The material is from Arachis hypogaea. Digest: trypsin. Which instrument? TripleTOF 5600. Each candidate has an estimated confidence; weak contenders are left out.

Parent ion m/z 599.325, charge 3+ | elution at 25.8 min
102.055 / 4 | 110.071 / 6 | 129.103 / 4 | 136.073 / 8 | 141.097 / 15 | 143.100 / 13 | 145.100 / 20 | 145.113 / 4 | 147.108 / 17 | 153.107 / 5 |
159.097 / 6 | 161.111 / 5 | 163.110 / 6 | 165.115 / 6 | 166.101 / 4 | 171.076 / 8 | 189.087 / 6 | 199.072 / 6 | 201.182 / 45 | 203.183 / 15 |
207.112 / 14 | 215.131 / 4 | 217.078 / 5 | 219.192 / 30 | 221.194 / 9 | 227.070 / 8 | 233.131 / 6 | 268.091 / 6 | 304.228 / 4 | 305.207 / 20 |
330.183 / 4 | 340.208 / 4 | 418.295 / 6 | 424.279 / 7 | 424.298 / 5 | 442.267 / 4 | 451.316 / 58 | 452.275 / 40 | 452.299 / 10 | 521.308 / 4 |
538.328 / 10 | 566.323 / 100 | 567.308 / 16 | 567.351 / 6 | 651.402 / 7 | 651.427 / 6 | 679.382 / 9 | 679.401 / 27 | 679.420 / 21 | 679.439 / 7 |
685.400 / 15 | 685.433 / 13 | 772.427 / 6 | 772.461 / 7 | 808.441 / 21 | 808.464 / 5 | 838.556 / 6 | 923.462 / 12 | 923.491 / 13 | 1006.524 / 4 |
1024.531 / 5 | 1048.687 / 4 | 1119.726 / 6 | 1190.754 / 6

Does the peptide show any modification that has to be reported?
Yes, as follows: an iTRAQ 8-plex tag on the N-terminus and an iTRAQ 8-plex tag on K10.

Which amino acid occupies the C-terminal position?
Residue: lysine (K).

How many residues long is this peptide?
The peptide has 10 residues.

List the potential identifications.
- (itraq8)-FNLEDTSSFK(itraq8) - almost certain

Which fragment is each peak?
{"102.055": "Imm-E", "424.279": "a1", "451.316": "y1", "452.275": "b1", "538.328": "a2", "566.323": "b2", "651.402": "a3", "679.401": "b3", "772.461": "y4", "808.441": "b4", "923.491": "b5", "1006.524": "b6-18", "1024.531": "b6"}

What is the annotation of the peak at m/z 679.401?
The signal at m/z 679.401 corresponds to b3, namely the first 3 residues (FNL), charge 1+.

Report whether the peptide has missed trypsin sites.
No missed cleavages.

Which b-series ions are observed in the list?
b1, b2, b3, b4, b5 and b6.